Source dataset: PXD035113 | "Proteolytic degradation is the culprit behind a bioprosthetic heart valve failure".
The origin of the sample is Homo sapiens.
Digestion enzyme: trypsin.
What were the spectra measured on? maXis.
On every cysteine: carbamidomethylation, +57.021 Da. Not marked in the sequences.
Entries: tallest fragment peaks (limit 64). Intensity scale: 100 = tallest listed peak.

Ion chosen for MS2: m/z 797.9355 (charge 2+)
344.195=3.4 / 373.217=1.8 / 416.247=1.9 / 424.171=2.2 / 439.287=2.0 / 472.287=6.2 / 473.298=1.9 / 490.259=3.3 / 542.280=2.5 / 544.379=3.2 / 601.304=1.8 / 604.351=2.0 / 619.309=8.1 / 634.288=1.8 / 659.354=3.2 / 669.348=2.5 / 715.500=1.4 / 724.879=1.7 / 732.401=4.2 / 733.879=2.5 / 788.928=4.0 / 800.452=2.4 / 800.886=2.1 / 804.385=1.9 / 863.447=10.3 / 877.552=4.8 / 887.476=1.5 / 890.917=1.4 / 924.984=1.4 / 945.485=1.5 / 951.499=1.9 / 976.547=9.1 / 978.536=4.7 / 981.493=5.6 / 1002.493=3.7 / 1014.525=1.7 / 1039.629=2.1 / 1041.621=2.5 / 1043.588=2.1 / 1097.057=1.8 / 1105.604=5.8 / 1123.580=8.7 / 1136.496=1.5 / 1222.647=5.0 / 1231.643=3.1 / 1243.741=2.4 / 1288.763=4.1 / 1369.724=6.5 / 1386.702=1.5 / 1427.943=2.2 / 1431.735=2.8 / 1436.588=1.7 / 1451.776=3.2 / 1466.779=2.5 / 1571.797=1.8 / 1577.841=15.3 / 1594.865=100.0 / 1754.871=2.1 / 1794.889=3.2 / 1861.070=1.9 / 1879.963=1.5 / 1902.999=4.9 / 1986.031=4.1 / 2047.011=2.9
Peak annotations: 344.195 (y3-H2O) | 373.217 (b3) | 472.287 (b4) | 490.259 (y4) | 601.304 (y5-H2O) | 604.351 (internal PFVFL) | 619.309 (y5) | 724.879 (b12²⁺) | 732.401 (y6) | 733.879 (y12²⁺) | 788.928 (precursor-H2O²⁺) | 1105.604 (b9) | 1123.580 (y9) | 1222.647 (y10) | 1369.724 (y11) | 1431.735 (b12-NH3) | 1466.779 (y12) | 1594.865 (precursor)
Peptide matches:
1. KPFVFLMIEQNTK [very high]
Modified residues: none
Elemental formula: C75H119N17O19S
Monoisotopic mass: 1593.8589 Da
Mass error: -1.5 ppm
Bond coverage: 8 of 12
Species: Homo sapiens
Neutral mass: 1593.856 Da
Termini: one end was not made by the enzyme
Stretches of unproven order: F5-M7, Q10-T12